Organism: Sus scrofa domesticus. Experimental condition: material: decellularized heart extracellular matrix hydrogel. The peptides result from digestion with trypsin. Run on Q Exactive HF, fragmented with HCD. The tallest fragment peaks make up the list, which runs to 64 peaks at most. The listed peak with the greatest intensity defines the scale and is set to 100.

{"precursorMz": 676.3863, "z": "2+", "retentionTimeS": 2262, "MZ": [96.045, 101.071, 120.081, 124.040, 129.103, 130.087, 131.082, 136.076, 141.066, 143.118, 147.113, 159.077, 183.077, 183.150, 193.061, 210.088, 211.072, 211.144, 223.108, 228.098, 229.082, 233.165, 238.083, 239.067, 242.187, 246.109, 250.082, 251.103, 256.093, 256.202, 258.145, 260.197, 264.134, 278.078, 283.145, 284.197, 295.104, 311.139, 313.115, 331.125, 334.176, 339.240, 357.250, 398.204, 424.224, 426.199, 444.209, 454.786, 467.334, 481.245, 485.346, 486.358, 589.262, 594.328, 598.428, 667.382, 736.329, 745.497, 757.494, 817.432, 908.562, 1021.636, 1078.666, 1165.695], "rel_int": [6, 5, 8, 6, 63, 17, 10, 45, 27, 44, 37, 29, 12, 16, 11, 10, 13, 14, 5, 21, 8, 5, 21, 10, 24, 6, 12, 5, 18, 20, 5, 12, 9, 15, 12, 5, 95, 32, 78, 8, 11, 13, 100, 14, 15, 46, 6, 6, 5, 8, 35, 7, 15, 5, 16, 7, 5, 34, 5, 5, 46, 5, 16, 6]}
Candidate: [Carbamidomethyl]-ESGLYFIKPLK, likely, 80% or E[Carbamidomethyl]SGLYFIKPLK, long shot, 5%
The site of the modification is ambiguous.
From protein: Fibrinogen gamma chain (FGG, A0A8D1JIK3); Species: Sus scrofa
Fragment assignments (first sequence): imm(F) = 120.081; y1-H2O = 129.103; y1-NH3 = 130.087; imm(Y) = 136.076; y1 = 147.113; a1 = 159.077; int(PL-CO) = 183.150; int(PL) = 211.144; y2-H2O = 242.187; a2 = 246.109; b2-H2O = 256.093; int(SGL) = 258.145; y2 = 260.197; int(YF-CO) = 283.145; int(YF) = 311.139; b3-H2O = 313.115; b3 = 331.125; int(GLY) = 334.176; y3-H2O = 339.240; y3 = 357.250; int(LYF) = 424.224; b4-H2O = 426.199; b4 = 444.209; y7(2+) = 454.786; y4-H2O = 467.334; int(GLYF) = 481.245; y4 = 485.346; b5-H2O = 589.262; b10-H2O(2+) = 594.328; y5 = 598.428; precursor-H2O(2+) = 667.382; b6-H2O = 736.329; y6 = 745.497; y7 = 908.562; y8 = 1021.636; y9 = 1078.666; y10 = 1165.695